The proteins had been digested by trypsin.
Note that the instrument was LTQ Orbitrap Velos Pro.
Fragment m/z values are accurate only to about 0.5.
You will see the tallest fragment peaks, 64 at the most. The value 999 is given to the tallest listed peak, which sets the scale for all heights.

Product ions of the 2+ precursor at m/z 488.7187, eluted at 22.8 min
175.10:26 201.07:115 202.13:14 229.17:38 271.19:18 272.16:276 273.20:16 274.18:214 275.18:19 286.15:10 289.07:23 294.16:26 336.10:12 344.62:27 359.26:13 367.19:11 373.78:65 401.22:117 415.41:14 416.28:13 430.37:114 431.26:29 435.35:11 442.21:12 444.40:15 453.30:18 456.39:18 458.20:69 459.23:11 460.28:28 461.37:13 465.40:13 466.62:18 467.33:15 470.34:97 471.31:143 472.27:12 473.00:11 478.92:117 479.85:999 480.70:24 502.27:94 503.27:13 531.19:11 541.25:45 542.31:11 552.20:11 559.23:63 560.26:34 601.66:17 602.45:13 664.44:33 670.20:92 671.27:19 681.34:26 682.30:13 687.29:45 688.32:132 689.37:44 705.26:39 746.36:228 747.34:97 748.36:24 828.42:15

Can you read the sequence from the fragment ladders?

The precursor m/z of 488.7187 at charge 2+ translates to a neutral mass of 975.423 Da.

y fragments, read from the C-terminus, starting with one water and one proton (19.018):
y1 175.10: +156.08 = R
y2 272.16: +97.06 = P
y3 401.22: +129.06 = E
y4 502.27: +101.05 = T
y5 688.32: +186.05 = W
What remains between the final y ion and the whole peptide (MH+)? 288.11 = a mass that would fit C(+57.02) + K/Q

b ladder (N-terminus first), start = proton (1.007):
b2 289.07: +288.06 = a mass that would fit C(+57.02) + K/Q
b? 705.26: +416.19 = unidentified residues
MH+ less water exceeds the last b ion by 253.16, corresponding to a mass that would fit P + R

From these steps alone: <gap 288.06>WTEPR.

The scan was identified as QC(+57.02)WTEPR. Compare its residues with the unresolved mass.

Gap 288.06 -> QC(+57.02) (288.089)
Whole peptide: calculated 975.423 Da, measured 975.423.

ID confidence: confident
Assignments: 175.10 -> y1, 272.16 -> y2, 401.22 -> y3, 502.27 -> y4, 688.32 -> y5, 344.62 -> y5++, 289.07 -> b2, 705.26 -> b5, 458.20 -> b3-NH3, 559.23 -> b4-NH3, 687.29 -> b5-H2O, 479.85 -> p-H2O++, 459.23 -> b3-NH3 isotope, 503.27 -> y4 isotope, 689.37 -> y5 isotope